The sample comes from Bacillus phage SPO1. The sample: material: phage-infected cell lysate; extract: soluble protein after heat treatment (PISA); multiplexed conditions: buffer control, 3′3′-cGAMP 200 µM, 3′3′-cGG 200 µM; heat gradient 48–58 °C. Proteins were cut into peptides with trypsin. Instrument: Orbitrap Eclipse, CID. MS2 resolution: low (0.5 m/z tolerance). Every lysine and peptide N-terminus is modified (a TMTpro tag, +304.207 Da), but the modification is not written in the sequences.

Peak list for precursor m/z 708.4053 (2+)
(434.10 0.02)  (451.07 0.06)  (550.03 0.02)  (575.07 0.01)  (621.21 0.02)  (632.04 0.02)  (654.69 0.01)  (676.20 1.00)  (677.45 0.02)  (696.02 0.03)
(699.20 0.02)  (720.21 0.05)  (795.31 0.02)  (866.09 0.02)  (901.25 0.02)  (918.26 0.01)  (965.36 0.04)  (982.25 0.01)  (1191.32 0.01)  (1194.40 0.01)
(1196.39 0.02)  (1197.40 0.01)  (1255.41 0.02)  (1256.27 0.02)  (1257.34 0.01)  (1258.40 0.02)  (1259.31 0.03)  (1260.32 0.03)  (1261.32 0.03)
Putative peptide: EM[+15.9949]DVAVK (prob. 0.90)
Mods: oxidation on M2; Elemental formula: C49[13C]14H108N10[15N]4O19S; Monoisotopic mass: 1414.7987 Da; Matched intensity: 10%; Backbone bonds with an ion: 3 of 6; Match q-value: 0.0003; Measured neutral mass: 1414.796 Da
Interpreted peaks:
- 451.07: y1
- 621.21: y3
- 720.21: y4
- 696.02: b3